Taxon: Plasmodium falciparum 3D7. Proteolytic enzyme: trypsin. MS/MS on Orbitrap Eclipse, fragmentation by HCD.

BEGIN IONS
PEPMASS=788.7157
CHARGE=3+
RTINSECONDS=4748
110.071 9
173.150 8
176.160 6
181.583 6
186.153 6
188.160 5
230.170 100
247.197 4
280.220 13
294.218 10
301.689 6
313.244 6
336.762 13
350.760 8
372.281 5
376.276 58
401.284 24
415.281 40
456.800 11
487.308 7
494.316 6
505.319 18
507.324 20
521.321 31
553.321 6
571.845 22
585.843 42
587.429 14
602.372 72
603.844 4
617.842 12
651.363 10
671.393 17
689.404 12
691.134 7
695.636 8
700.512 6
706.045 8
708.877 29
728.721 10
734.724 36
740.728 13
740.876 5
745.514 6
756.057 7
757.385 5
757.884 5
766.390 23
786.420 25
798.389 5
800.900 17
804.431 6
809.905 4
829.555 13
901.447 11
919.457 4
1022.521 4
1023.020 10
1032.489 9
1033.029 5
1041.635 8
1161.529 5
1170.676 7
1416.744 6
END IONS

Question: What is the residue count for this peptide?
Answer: The peptide has 13 residues.

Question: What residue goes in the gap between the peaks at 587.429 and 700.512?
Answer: The match is leucine or isoleucine (L/I): gap 113.083, residue mass 113.084.

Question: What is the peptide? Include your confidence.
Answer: [TMT6plex]-K[TMT6plex]LEM[Oxidation]EEMDDS[Phospho]PEK[TMT6plex] (99%)

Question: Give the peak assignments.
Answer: 376.276 [y1 +K[TMT6plex]], 505.319 [y2 +E], 602.372 [y3 +P], 301.689 [y3(2+)], 587.429 [b1 +[TMT6plex]-K[TMT6plex]], 294.218 [b1(2+)], 700.512 [b2 +L], 350.760 [b2(2+)], 829.555 [b3 +E], 415.281 [b3(2+)], 553.321 [b5(2+) +M[Oxidation]E], 617.842 [b6(2+) +E], 740.876 [b8(2+) +MD], 798.389 [b9(2+) +D], 487.308 [y2-H2O], 671.393 [y4-H3PO4], 786.420 [y5-H3PO4], 901.447 [y6-H3PO4], 1032.489 [y7-H3PO4], 1161.529 [y8-H3PO4], 1041.635 [b5-CH4SO], 1170.676 [b6-CH4SO], 1416.744 [b8-CH4SO], 756.057 [precursor-H3PO4(3+)], 230.170 [whole tag]

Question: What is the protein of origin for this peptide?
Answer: RNA-binding protein, putative (PF3D7_1454000, Q8IKT8), residues 241 to 253.